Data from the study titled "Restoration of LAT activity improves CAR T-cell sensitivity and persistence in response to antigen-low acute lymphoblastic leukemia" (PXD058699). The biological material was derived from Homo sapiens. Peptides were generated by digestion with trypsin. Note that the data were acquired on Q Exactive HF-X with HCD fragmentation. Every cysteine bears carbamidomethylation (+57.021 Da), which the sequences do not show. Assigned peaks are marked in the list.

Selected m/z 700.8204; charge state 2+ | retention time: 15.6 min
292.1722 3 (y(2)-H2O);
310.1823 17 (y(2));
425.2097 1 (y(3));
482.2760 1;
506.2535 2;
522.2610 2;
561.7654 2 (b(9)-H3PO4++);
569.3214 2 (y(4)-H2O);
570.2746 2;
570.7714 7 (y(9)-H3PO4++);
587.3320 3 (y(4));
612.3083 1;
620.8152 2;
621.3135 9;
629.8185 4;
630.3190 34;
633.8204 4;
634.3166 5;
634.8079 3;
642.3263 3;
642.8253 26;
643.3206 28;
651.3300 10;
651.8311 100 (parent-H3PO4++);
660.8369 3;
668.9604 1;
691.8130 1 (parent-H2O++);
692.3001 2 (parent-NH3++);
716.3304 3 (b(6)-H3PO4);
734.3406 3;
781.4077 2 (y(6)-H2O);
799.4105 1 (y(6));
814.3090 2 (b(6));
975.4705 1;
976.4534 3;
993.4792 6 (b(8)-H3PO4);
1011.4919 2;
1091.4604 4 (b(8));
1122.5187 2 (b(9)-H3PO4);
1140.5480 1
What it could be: {"R(+6)T(ph)EEPDR(+6)DER(+6)": "very high"}
Elemental formula: C32[13C]18H84N19O25P | Precursor mass error: +2.5 ppm | Cleavages seen: 4 of 9 | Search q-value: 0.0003 | Organism: Homo sapiens | Neutral mass: 1399.626 Da | Residues whose order the peaks leave open: R1-E4, P5-D6, E9-R10